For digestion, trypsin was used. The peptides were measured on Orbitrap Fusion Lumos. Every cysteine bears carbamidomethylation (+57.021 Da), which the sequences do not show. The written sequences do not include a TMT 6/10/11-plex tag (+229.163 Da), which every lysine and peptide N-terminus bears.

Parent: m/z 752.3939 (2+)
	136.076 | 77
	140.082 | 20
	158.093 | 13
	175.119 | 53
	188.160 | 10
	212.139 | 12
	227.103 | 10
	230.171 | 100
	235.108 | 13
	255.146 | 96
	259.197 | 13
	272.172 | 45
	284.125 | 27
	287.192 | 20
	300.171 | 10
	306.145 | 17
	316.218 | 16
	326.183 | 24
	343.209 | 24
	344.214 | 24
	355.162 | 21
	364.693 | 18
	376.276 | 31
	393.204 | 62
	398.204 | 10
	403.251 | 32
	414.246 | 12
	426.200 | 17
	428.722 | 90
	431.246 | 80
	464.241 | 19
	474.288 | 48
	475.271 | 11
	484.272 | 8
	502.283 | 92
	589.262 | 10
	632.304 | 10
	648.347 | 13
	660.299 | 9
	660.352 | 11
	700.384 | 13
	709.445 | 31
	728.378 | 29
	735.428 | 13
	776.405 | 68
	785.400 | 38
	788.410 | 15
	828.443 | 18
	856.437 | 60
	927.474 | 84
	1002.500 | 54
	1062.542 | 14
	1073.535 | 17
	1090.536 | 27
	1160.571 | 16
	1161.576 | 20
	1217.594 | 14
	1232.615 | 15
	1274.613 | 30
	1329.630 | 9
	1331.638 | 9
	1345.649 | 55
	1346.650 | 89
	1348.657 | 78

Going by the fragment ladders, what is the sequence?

Precursor (2+) at m/z 752.3939: neutral mass 1502.773 Da.

The y ladder begins at 19.018 (water plus a proton) and is read from the C-terminus:
y1 175.119: +156.101 = R
y2 272.172: +97.053 = P
y3 343.209: +71.037 = A
y4 414.246: +71.037 = A
y6 648.347: +234.101 = a mass that would fit A + Y, or F + S, or H + P
y? 776.405: +128.058 = a mass that would fit Q, or A + G
y? 1002.500: +226.095 = a mass that would fit E + P
y? 1073.535: +71.035 = A
y? 1160.571: +87.036 = S
y? 1217.594: +57.023 = G
Last y -> MH+ (whole peptide): 286.19 = G with the terminal +229.16

We read the b series from the N-terminus, starting from a proton (1.007):
b1 287.192: +286.185 = G with the terminal +229.16
b2 344.214: +57.022 = G
b3 431.246: +87.032 = S
b4 502.283: +71.037 = A
b6 728.378: +226.095 = a mass that would fit E + P
b7 785.400: +57.022 = G
b8 856.437: +71.037 = A
b9 927.474: +71.037 = A
b10 1090.536: +163.062 = Y
b11 1161.576: +71.040 = A
b12 1232.615: +71.039 = A
MH+ - H2O - last b ion: 253.15 = a mass that would fit P + R

Reading, N- to C-terminus: GGSA[gap 226.095]GAAYAAPR (unresolved stretches are given as masses).

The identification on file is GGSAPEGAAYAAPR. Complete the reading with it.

226.095: PE, 226.095 by calculation
The peptide's calculated mass is 1502.768 Da.

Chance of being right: 0.99
Identified fragments: 136.076: imm(Y); 158.093: y1-NH3; 175.119: y1; 227.103: internal PE; 230.171: tag ion; 235.108: internal AY; 255.146: y2-NH3; 259.197: a1; 272.172: y2; 284.125: internal PEG; 287.192: b1; 306.145: internal AAY; 316.218: a2; 326.183: y3-NH3; 343.209: y3; 344.214: b2; 355.162: internal APEG; 403.251: a3; 414.246: y4; 426.200: internal PEGAA; 431.246: b3; 474.288: a4; 484.272: b4-H2O; 502.283: b4; 589.262: internal PEGAAY; 648.347: y6; 700.384: a6; 728.378: b6; 776.405: y8; 785.400: b7; 828.443: a8; 856.437: b8; 927.474: b9; 1002.500: y10; 1062.542: a10; 1073.535: y11; 1090.536: b10; 1160.571: y12; 1161.576: b11; 1217.594: y13; 1232.615: b12